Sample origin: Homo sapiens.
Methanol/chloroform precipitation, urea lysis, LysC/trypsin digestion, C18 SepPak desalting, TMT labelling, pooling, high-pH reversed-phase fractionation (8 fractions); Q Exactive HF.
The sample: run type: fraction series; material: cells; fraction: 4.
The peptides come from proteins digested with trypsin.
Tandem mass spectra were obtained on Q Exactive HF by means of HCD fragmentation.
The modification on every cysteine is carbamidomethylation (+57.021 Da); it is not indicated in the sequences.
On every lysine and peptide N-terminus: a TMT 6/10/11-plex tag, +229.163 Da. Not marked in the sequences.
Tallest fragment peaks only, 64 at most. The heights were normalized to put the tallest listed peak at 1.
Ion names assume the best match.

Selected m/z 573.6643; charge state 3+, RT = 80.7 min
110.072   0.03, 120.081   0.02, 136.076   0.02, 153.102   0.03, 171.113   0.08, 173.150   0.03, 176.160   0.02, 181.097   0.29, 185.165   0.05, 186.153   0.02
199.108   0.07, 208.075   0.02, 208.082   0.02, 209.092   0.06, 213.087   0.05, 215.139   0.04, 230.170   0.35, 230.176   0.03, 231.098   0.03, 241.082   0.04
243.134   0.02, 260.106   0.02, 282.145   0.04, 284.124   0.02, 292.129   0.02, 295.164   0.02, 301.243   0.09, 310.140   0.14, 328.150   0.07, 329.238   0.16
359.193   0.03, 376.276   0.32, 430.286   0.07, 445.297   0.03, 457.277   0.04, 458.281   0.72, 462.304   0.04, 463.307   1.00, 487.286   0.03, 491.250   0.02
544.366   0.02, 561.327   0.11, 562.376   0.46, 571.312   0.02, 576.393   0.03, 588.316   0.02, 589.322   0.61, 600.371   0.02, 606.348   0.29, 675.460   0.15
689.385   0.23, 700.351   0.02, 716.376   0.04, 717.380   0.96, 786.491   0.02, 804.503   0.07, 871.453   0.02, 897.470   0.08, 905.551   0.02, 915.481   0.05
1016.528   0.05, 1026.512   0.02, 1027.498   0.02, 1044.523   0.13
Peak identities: 463.307 (y2) | 717.380 (b4) | 458.281 (b2) | 589.322 (b3) | 562.376 (y3) | 230.170 (whole tag) | 376.276 (y1) | 181.097 (internal-PT-H2O) | 689.385 (a4) | 329.238 (b1) | 675.460 (y4) | 310.140 (internal-PTE-H2O) | 1044.523 (b7) | 561.327 (a3) | 301.243 (a1) | 171.113 (internal-PT-CO) | 897.470 (b6-H2O) | 430.286 (a2) | 328.150 (internal-PTE) | 804.503 (y5) | 199.108 (internal-PT) | 915.481 (b6) | 1016.528 (a7) | 213.087 (internal-TE-H2O) | 215.139 (internal-EL-CO) | 231.098 (internal-TE) | 445.297 (y2-H2O) | 1026.512 (b7-H2O) | 544.366 (y3-H2O) | 571.312 (b3-H2O) | 786.491 (y5-H2O) | 700.351 (b4-NH3) | 1027.498 (b7-NH3) | 243.134 (internal-EL) | 905.551 (y6) | 260.106 (internal-MQ)
Sequence: VEMQPTELVSK (almost certain, 99%)
Modifications: only the fixed ones
Elemental formula: C70[13C]8H133N15[15N]2O23S
Monoisotopic mass: 1717.9690 Da
Intensity explained: 86%
Bonds covered: 10 of 10
Protein: Band 4.1-like protein 2 (EPB41L2, O43491)
Protein positions: 161-171
Precursor neutral mass: 1717.971 Da
Residues whose order the peaks leave open: none